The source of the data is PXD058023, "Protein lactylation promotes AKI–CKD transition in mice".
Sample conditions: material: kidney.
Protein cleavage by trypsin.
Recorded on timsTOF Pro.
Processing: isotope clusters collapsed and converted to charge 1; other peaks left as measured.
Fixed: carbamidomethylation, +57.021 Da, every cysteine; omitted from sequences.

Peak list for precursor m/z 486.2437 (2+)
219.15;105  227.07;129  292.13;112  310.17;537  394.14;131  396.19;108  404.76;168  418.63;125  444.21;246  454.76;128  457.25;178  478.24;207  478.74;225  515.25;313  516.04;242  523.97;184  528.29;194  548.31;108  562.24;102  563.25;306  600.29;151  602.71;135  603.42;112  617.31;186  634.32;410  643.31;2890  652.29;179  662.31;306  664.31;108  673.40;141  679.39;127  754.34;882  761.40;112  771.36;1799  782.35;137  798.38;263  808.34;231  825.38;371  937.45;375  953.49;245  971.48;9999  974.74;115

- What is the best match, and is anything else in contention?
  K[Lactyl]QDAFYK
P(correct): 90%

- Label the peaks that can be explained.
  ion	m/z
y2	310.17
y3	457.25
y4	528.29
y5	643.31
y6	771.36
b3	444.21
b4	515.25
b5	662.31
b6	825.38
y6-17	754.34
b6-17	808.34
a5	634.32
precursor	971.48

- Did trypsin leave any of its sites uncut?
  It has none.

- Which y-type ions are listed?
  y2, y3, y4, y5 and y6.